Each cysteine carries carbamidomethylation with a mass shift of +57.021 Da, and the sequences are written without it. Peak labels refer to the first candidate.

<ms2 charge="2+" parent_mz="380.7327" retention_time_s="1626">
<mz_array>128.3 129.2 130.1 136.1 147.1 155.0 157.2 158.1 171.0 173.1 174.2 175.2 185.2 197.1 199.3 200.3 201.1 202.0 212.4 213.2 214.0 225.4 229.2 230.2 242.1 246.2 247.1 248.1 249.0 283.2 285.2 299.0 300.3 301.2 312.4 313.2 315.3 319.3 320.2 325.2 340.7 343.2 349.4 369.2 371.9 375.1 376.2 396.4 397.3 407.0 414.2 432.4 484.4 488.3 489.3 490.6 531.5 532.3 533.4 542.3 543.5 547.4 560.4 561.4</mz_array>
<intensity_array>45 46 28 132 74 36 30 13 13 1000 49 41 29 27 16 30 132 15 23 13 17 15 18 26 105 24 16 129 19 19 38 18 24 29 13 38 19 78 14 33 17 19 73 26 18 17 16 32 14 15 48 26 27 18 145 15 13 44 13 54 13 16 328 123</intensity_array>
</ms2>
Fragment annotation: 173.1 -> a2 | 560.4 -> y6 | 489.3 -> y5 | 201.1 -> b2 | 248.1 -> y2 | 561.4 -> y6 M+1 | 319.3 -> y3 | 147.1 -> y1 | 542.3 -> y6-H2O | 129.2 -> y1-H2O | 432.4 -> y4 | 230.2 -> y2-H2O | 543.5 -> y6-H2O M+1
Call: SLAGLATK
Match confidence: secure
Modifications: none
Matched intensity: 60%
Bond coverage: 6 of 7
Source protein: Translation initiation factor 2 (TK0001_5588, A0A2N9AXV3)

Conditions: Sample origin: Methylorubrum extorquens PA1. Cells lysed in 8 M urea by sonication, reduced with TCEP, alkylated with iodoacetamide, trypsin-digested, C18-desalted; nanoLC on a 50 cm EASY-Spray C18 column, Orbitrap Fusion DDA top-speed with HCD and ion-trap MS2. The sample: strain: PA1; material: bacterial cells; setting: in planta (Arabidopsis thaliana phyllosphere). The peptides come from proteins digested with trypsin. Spectra from Orbitrap Fusion, fragmentation method HCD. The fragment scans are low resolution (about ±0.5 m/z).